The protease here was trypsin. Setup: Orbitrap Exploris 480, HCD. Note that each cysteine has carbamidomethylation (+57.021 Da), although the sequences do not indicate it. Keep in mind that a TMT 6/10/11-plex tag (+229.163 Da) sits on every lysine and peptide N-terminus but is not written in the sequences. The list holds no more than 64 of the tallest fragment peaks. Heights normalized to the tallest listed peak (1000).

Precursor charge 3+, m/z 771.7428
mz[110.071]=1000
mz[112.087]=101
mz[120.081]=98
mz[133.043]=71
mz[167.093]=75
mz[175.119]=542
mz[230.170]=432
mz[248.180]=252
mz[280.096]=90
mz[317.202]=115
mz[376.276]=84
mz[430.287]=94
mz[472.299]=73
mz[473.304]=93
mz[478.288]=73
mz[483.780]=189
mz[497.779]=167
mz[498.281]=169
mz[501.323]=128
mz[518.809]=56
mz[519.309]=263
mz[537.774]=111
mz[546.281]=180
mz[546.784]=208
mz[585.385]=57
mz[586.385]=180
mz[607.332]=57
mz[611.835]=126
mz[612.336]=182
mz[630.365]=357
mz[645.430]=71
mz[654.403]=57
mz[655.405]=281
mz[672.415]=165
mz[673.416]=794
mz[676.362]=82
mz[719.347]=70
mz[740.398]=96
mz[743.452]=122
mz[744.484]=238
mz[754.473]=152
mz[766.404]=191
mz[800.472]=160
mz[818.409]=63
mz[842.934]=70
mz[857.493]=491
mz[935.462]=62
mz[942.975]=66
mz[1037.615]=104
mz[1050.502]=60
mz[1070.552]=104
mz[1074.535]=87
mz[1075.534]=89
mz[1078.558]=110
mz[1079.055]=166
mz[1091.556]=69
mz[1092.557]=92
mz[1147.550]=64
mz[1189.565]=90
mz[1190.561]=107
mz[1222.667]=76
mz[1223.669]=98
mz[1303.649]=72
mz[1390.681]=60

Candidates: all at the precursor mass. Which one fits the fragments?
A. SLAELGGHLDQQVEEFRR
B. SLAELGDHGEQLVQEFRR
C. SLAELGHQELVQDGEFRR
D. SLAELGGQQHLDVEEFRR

The answer is SLAELGGHLDQQVEEFRR, option A. A count of matched b and y ions gives 15 for A, 10 for B, 9 for C and 10 for D.

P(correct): 0.99
Peak assignments: {"y1": 175.119, "y3": 478.288, "y4": 607.332, "y8": 1091.556, "y8++": 546.281, "b1": 317.202, "b2": 430.287, "b3": 501.323, "b4": 630.365, "b5": 743.452, "b6": 800.472, "b7": 857.493, "b8++": 497.779, "b10": 1222.667, "b10++": 611.835, "y5-NH3": 719.347, "y6-NH3": 818.409, "y8-NH3": 1074.535, "y8-NH3++": 537.774, "y9-NH3": 1189.565, "immonium H": 110.071, "immonium R-NH3": 112.087, "immonium F": 120.081, "intact tag": 230.170, "b8++ iso1": 498.281, "y8++ iso1": 546.784, "b10++ iso1": 612.336, "y8-NH3 iso1": 1075.534, "y8 iso1": 1092.557, "y9-NH3 iso1": 1190.561, "b10 iso1": 1223.669}